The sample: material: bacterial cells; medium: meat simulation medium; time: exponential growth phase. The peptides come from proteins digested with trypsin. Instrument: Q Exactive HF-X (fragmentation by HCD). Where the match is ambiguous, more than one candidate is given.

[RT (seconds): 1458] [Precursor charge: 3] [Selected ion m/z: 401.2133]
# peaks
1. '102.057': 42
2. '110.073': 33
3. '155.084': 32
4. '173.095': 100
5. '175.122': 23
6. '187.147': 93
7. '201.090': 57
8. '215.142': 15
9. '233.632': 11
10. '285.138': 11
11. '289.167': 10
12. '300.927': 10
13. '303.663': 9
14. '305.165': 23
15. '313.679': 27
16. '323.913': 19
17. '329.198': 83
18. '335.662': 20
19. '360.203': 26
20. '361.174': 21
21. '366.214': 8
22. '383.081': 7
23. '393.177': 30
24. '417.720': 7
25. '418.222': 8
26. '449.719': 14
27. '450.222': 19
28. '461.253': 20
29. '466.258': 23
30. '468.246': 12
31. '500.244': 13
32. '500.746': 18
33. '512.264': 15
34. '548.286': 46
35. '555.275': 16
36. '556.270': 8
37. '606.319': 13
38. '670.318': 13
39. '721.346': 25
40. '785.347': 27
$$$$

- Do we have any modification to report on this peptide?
  No, nothing to report.

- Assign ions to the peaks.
    175.122 y1 +R
  289.167 y2 +N
  360.203 y3 +A
  461.253 y4 +T
  548.286 y5 +S
  555.275 b5
  110.073 immonium H

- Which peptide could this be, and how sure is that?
  VFHNGVSTANR - confident, 99%
Likely interfering peptide: AETLDGM(ox)HPGR (3+, m/z 400.53): b2 201.090, y3 329.198, y4 466.258, y6 670.318, y7 785.347